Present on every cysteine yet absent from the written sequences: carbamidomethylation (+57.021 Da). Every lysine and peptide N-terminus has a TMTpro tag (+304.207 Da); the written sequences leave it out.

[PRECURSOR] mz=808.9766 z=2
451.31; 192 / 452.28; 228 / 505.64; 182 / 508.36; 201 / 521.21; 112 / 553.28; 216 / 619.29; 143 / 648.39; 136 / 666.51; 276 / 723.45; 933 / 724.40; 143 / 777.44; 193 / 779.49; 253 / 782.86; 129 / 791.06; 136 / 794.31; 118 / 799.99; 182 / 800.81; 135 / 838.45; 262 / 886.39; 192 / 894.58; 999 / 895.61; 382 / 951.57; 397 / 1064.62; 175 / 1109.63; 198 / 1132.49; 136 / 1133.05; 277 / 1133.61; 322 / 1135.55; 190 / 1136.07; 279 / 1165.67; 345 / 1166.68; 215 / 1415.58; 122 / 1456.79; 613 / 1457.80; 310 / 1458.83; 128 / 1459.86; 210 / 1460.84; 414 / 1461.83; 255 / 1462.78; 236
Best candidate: FTILDSQGK [99%]
Modified residues: only the fixed ones | Chemical formula: C61[13C]14H123N13[15N]4O21 | Calculated monoisotopic mass: 1615.9431 Da | Mass error: -2.7 ppm | Intensity explained: 56% | Backbone bonds with an ion: 7 of 8 | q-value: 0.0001 | Protein match: UDP-glucose:glycoprotein glucosyltransferase 1 (UGGT1, Q9NYU2) | Residues: 723-731 | Residues whose order the peaks leave open: S6-Q7
Fragment assignments: 894.58 -> b5 | 723.45 -> y4 | 951.57 -> y6 | 895.61 -> b5 13C | 1165.67 -> y8 | 666.51 -> b3 | 838.45 -> y5 | 779.49 -> b4 | 452.28 -> b1 | 553.28 -> b2 | 1166.68 -> b8 | 508.36 -> y2 | 1109.63 -> b7 | 451.31 -> y1 | 799.99 -> precursor-H2O(2+) | 1064.62 -> y7 | 619.29 -> y3-NH3 | 724.40 -> y4 13C | 648.39 -> b3-H2O

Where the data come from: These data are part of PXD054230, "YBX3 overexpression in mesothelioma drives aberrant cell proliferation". organism=Homo sapiens. Recorded for this sample: material: cultured cells; mixed conditions: mesothelioma patient-derived cell lines 7T, 8T, 13T and healthy primary control cells. Cleavage enzyme: trypsin. Note that the data were acquired on Orbitrap Fusion Lumos with CID fragmentation. Low-resolution MS/MS; allow 0.5 m/z on fragment masses.